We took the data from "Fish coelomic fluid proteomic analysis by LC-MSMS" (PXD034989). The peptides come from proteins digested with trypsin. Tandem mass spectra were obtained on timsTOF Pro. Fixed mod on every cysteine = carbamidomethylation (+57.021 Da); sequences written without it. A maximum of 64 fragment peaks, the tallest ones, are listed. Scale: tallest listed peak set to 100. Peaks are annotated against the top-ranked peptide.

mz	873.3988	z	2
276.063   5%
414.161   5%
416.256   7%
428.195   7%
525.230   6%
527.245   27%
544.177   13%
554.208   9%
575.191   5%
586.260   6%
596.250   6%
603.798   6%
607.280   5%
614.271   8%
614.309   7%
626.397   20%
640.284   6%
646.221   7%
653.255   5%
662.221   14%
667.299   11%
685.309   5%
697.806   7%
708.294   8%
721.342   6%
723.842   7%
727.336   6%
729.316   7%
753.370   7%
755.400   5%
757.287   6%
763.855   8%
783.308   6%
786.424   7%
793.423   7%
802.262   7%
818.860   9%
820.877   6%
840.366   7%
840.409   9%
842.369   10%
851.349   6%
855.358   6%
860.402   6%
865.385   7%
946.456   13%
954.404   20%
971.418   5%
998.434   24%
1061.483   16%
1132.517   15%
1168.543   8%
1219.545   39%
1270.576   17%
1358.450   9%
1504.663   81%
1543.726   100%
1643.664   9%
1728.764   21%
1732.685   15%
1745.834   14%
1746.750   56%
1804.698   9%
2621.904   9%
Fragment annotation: y14 = 1543.726; y11 = 1219.545; b5 = 527.245; y6 = 626.397; y9 = 1061.483; y10 = 1132.517; y8 = 946.456; b7-H2O = 667.299; b6 = 614.271; y14-NH3++ = 763.855; y7 = 786.424; y13++ = 723.842; y4 = 416.256; b8-NH3 = 783.308; b7 = 685.309; b4 = 414.161
Likeliest peptide: DSPNLSADCCPLLAGR
Assignment confidence: almost certain
Modifications: only the fixed ones
Calculated monoisotopic mass: 1744.7873 Da
Precursor mass error: -2.4 ppm
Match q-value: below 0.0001
Order taken from the database: D1-S2, P11-L12, L13-R16